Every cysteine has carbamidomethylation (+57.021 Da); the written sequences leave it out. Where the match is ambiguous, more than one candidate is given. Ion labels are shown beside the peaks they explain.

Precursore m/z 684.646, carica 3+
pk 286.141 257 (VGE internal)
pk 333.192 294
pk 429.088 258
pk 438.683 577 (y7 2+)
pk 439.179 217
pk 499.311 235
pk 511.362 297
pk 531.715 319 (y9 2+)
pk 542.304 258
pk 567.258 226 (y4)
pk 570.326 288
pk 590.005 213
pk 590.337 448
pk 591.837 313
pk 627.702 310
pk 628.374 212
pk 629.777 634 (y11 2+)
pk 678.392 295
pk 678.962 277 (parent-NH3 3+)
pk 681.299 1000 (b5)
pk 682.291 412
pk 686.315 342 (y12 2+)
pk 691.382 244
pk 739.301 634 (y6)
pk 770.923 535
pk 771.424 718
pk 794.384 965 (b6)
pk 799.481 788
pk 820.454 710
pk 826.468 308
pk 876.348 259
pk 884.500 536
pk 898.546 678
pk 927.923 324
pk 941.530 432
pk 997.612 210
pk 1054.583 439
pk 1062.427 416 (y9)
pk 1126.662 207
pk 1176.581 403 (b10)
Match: RFDFDIPVGEHGDNYDR
Match probability: 0.90
Calculated mass: 2050.9133 Da | Share of listed intensity explained: 37% | Bonds covered: 6 of 16 | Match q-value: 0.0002 | Source protein: NADH-quinone oxidoreductase subunit D (nuoD, Q1D8S7) | Position in protein: 265-281 | Taxon: Myxococcus xanthus

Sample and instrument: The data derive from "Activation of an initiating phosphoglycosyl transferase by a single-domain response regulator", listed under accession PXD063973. The material is from Myxococcus xanthus DK 1622. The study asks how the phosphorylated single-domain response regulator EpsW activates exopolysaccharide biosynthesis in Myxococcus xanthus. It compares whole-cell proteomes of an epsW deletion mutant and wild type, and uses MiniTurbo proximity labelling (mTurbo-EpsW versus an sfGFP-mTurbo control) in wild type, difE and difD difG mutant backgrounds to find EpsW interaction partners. Recorded for this sample: strain: DK1622 background; material: cells. The protease used was trypsin. The instrument was Orbitrap Exploris 480, and the fragmentation method was HCD.